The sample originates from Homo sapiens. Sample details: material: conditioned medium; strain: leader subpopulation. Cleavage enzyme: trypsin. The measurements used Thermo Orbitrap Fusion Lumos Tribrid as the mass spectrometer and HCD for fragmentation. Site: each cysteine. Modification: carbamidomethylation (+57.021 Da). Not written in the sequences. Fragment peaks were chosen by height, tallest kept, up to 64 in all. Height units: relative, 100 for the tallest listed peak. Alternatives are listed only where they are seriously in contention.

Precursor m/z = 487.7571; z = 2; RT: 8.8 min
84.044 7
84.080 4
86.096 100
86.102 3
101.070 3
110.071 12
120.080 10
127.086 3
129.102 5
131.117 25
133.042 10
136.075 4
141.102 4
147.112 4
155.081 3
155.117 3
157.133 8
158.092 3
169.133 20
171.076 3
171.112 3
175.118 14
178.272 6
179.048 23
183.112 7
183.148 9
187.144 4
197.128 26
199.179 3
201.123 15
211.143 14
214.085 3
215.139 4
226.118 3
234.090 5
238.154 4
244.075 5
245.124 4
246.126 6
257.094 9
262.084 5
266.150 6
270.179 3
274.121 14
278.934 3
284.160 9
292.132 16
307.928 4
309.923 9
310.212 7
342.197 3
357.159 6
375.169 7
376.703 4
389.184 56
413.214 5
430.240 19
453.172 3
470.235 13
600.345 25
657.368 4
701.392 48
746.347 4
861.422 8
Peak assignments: 175.12 [y1 +R] | 430.24 [y4 +PAS] | 600.35 [y6 +IG] | 701.39 [y7 +T] | 861.42 [y8 +C] | 274.12 [b2 +IC] | 375.17 [b3 +T] | 158.09 [y1-NH3] | 245.12 [y2-NH3] | 413.21 [y4-NH3] | 342.20 [y7-H2O^2] | 357.16 [b3-H2O] | 246.13 [a2] | 127.09 [internal-GP-CO] | 155.08 [internal-GP] | 171.11 [internal-IG] | 187.14 [internal-TI-CO] | 197.13 [internal-TI-H2O] | 215.14 [internal-TI] | 226.12 [internal-GPA] | 234.09 [internal-CT-CO] | 244.08 [internal-CT-H2O] | 262.08 [internal-CT] | 86.10 [imm L/I] | 133.04 [imm C(cam)]
Top candidate: ICTIGPASR
Reliability: very high, 99%
Alternative assignments: -
Mods: only the fixed ones
Elemental formula: C40H71N13O13S
Precursor mass error: -1.9 ppm
Matched intensity: 49%
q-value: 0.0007
Protein's organism: Homo sapiens
Cleavage: one end was not made by the enzyme
Residues whose order the peaks leave open: I4-G5, P6-S8